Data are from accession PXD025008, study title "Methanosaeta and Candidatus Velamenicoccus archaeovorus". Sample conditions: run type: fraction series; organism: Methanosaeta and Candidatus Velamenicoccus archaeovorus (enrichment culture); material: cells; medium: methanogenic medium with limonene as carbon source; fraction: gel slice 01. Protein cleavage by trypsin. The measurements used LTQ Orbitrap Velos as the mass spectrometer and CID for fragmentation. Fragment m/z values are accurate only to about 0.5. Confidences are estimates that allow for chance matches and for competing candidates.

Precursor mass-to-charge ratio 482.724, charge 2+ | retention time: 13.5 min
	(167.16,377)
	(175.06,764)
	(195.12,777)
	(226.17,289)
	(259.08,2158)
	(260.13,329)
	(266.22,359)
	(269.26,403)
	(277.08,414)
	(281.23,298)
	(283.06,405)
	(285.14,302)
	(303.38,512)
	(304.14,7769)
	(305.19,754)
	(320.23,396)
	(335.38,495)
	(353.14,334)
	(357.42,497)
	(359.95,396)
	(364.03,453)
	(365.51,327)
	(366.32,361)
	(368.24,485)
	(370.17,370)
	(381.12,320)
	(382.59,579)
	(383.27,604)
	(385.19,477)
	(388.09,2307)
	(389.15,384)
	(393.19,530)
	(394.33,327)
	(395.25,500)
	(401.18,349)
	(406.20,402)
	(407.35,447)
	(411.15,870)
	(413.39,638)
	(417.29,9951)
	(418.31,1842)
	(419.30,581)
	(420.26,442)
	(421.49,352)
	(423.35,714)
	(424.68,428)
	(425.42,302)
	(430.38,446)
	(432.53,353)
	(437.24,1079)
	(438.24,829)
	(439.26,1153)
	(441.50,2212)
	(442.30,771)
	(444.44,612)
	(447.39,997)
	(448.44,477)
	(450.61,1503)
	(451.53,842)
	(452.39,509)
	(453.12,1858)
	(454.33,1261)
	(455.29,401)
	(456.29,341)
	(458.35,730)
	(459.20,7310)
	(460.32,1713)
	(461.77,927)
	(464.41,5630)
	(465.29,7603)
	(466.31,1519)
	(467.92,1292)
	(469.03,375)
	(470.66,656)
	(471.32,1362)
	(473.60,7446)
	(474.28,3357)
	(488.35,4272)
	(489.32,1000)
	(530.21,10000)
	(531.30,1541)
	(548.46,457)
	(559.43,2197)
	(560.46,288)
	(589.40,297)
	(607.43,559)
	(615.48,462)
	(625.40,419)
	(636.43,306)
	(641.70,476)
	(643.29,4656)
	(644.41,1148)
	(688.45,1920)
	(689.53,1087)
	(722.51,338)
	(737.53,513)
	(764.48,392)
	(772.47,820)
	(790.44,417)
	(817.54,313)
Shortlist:
1. EM(+15.99)EAAIER: 99%
PTMs: oxidation on M2; Chemical formula: C38H65N11O16S; Share of listed intensity explained: 55%; Cleavages seen: 6 of 7; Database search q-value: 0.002
Fragment annotation:
- 304.14: y2
- 417.29: y3
- 488.35: y4
- 559.43: y5
- 688.45: y6
- 277.08: b2
- 406.20: b3
- 790.44: b7
- 471.32: y4-NH3
- 259.08: b2-H2O
- 388.09: b3-H2O
- 459.20: b4-H2O
- 530.21: b5-H2O
- 643.29: b6-H2O
- 772.47: b7-H2O
- 473.60: parent-H2O(2+)
- 389.15: b3-H2O iso1
- 418.31: y3 iso1
- 460.32: b4-H2O iso1
- 489.32: y4 iso1
- 531.30: b5-H2O iso1
- 560.46: y5 iso1
- 644.41: b6-H2O iso1
- 689.53: y6 iso1